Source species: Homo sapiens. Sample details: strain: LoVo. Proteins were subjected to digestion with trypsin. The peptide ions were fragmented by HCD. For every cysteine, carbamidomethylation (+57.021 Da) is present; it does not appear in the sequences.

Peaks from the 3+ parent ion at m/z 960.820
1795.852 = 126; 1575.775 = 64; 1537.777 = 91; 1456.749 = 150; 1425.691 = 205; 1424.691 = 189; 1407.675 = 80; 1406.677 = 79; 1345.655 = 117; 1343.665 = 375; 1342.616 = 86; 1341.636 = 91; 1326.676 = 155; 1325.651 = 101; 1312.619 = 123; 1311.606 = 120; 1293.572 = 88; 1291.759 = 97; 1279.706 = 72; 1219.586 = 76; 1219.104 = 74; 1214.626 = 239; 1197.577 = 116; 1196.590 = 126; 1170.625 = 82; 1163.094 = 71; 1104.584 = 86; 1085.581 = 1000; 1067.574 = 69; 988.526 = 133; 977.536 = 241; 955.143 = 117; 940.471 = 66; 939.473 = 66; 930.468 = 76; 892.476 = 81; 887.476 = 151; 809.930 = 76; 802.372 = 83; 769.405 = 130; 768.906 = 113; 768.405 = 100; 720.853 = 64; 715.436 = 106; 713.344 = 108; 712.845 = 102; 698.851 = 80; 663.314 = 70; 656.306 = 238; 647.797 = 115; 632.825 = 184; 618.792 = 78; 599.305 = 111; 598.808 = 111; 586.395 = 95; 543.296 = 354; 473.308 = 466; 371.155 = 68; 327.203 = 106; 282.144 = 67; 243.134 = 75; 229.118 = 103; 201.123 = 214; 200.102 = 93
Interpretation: EVAQQFTHAGQGGLIEEPTGDELPTKK
Conf.: near certain
PTMs: none; Molecular formula: C125H198N34O44; Intensity explained: 72%; Backbone bonds with an ion: 13 of 26; Protein match: Hepatocyte nuclear factor 1-alpha (HNF1A, P20823); Position in protein: 172-198; Taxon: Homo sapiens; Neutral mass: 2879.438 Da; Order not fixed by the main ion series: E1-V2, A3-Q5, F6-Q11, G20-D21, P24-K27
Matched peaks: 200.102: internal AQ, 201.123: a2, 229.118: b2, 243.134: internal IE, 282.144: b3-H2O, 327.203: internal PTK, 371.155: internal PTGD, 473.308: y4, 543.296: y10 2+, 586.395: y5, 598.808: y11-H2O 2+, 599.305: y11-NH3 2+, 618.792: b12-H2O 2+, 647.797: b13-NH3 2+, 656.306: b13 2+, 712.845: b14 2+, 713.344: b14 2+ isotope, 715.436: y6, 887.476: y8, 955.143: prec-NH3 3+, 988.526: y9, 1067.574: y10-H2O, 1085.581: y10, 1163.094: y22 2+, 1197.577: b11, 1214.626: y11, 1311.606: b13, 1312.619: b13 isotope, 1325.651: y12-H2O, 1326.676: y25 2+, 1343.665: y12, 1406.677: b14-H2O, 1407.675: b14-NH3, 1424.691: b14, 1425.691: b14 isotope, 1456.749: y13, 1537.777: b15, 1795.852: b17